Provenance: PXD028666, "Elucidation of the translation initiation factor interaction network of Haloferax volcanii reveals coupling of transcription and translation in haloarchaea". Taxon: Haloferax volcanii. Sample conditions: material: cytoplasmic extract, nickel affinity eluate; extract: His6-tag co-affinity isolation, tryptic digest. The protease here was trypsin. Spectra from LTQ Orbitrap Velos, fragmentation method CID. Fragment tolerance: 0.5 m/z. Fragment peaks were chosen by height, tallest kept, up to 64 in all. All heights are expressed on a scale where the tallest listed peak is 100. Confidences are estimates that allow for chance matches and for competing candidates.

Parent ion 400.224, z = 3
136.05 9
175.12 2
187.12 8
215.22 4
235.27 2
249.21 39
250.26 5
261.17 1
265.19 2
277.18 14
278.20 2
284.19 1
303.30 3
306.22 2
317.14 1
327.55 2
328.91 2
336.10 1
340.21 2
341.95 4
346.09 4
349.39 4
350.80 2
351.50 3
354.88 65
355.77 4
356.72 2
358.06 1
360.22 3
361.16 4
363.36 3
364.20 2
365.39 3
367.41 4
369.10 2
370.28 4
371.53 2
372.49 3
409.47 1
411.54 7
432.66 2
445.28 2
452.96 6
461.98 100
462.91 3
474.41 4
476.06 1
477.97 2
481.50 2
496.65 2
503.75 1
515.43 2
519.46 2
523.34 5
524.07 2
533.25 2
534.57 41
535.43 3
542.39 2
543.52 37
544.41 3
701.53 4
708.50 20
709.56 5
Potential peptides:
1. LYTIPHDALR, 99%
PTMs: none; Molecular formula: C55H87N15O15; Calculated monoisotopic mass: 1197.6506 Da; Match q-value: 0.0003; Neutral mass: 1197.650 Da
Identified fragments:
mz,ion
461.98,y8++
354.88,y6++
534.57,y9-H2O++
249.21,a2
543.52,y9++
708.50,y6
277.18,b2
136.05,Imm-Y
709.56,y6 iso1
474.41,y4